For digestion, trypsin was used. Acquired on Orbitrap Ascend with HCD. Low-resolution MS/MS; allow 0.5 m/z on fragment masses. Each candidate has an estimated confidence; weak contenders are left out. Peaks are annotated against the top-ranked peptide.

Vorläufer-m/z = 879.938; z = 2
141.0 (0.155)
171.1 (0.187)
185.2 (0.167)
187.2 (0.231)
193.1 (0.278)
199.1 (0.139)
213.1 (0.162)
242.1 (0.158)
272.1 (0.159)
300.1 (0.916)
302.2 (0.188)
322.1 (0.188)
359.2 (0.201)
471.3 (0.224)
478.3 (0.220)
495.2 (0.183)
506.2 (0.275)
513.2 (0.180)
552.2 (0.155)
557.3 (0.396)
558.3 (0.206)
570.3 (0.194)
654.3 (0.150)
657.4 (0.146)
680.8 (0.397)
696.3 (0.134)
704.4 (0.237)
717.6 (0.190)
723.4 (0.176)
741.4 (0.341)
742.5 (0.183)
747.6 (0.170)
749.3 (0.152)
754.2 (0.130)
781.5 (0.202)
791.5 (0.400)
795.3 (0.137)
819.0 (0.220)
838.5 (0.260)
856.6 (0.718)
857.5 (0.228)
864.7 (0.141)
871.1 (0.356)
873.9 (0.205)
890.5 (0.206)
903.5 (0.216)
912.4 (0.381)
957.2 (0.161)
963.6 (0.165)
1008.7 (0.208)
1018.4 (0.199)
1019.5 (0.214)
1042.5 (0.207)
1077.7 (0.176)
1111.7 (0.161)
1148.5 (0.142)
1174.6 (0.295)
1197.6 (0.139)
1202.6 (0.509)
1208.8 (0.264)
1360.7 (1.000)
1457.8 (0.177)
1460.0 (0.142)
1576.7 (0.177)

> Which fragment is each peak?
y2 302.2, y3 359.2, y5 557.3, y7 903.5, y8 1018.4, b4 495.2, b6 741.4, b7 856.6, b8 1042.5, b9 1202.6, b12 1457.8, b4-NH3 478.3, b6-H2O 723.4, b7-H2O 838.5, a9 1174.6, precursor-H2O(2+) 871.1, b6 M+1 742.5, b7 M+1 857.5

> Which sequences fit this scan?
R[Label:13C(6)15N(4)]SIQFVDWC[Carbamidomethyl]PTGFK[Label:13C(6)15N(2)]
Confidence in the match: 0.99

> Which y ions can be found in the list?
y2, y3, y5, y7 and y8.

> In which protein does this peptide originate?
Tubulin alpha-1B chain (TUBA1B, P68363), residues 339 to 352; it is shared, with other genes numbering 1.